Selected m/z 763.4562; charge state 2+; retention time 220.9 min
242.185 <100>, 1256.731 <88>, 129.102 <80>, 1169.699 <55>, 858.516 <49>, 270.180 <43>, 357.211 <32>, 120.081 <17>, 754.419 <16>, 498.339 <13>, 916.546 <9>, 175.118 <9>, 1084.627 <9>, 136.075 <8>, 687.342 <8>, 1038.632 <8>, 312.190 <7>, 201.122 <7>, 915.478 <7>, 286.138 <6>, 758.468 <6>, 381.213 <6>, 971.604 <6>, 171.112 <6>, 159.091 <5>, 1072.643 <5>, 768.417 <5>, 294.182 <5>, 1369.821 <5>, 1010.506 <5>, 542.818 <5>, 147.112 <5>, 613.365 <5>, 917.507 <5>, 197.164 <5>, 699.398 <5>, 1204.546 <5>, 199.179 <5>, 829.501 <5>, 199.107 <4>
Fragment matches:
120.081  imm(F)
129.102  a_1
171.112  VA internal
175.118  y_1
199.107  PT internal
201.122  IS internal
242.185  a_2
270.180  b_2
286.138  SPT internal
294.182  PTL-H2O internal
312.190  PTL internal
357.211  b_3
858.516  y_8
971.604  y_9
1072.643  y_10
1169.699  y_11
1256.731  y_12
1369.821  y_13
Rank 1: (cam)-VISPTLPVIVAFGR, moderate
Neutral mass: 1524.898 Da

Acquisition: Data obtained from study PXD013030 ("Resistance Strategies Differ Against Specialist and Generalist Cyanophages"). Sample conditions: organism: Synechococcus; treatment: cyanophage infection. The proteins had been digested by trypsin. Precursors were fragmented using HCD; instrument: Q Exactive.